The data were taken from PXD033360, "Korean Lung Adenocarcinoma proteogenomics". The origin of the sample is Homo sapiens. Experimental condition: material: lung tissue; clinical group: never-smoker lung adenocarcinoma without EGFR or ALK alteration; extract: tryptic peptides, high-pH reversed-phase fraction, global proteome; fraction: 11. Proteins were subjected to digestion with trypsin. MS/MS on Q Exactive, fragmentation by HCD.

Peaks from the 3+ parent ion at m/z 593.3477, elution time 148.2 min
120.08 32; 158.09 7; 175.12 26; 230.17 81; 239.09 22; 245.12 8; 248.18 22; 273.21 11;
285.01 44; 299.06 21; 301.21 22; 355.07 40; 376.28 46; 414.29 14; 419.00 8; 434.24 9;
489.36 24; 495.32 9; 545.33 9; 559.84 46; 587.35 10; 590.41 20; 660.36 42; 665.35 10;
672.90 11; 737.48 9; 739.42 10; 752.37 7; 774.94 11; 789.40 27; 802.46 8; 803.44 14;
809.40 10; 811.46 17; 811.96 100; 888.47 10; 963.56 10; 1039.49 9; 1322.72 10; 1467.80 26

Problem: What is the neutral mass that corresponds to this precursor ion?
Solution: First m/z − 1.00728, then × 3: 1777.021 Da.

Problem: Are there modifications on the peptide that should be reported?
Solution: Yes. What should be reported: a TMT 6/10/11-plex tag on the N-terminus and a TMT 6/10/11-plex tag on K8.

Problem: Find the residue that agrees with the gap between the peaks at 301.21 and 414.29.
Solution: Gap 113.08: leucine or isoleucine (L/I), residue mass 113.08.

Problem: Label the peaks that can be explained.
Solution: 230.17 is whole tag | 559.84 is y8(2+) | 660.36 is b4 | 789.40 is b5 | 175.12 is y1 | 301.21 is b1 | 414.29 is b2 | 273.21 is a1 | 672.90 is b8(2+) | 587.35 is p-H2O(3+) | 888.47 is b6 | 739.42 is y11(2+) | 545.33 is b3 | 495.32 is y7(2+) | 434.24 is y4 | 245.12 is y2-NH3 | 802.46 is b11(2+) | 158.09 is y1-NH3

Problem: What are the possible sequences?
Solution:
1. [TMT6plex]-ALMDEVVK[TMT6plex]ATSR [99%]